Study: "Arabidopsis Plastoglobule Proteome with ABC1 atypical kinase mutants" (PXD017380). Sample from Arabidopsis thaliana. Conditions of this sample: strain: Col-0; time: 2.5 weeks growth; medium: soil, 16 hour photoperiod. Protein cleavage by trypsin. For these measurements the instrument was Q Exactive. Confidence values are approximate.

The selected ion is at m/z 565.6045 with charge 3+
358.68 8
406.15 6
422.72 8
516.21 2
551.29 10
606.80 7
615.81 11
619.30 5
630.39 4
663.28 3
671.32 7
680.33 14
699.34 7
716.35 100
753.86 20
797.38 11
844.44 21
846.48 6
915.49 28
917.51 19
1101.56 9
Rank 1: TSFEEWAKP[Oxidation]GHFSR
Conf.: 0.45
Next best: TSFEEWAKPGH[Oxidation]FSR, probability 0.30
These differ only in where the modification sits.
Measured neutral mass: 1693.792 Da
Peak labels (top candidate): {"358.68": "y6++", "422.72": "y7++", "516.21": "internal EEWA", "551.29": "y9++", "606.80": "y10-H2O++", "615.81": "y10++", "671.32": "y11-H2O++", "680.33": "y11++", "716.35": "y6", "753.86": "y12++", "797.38": "y13++", "844.44": "y7", "915.49": "y8", "1101.56": "y9"}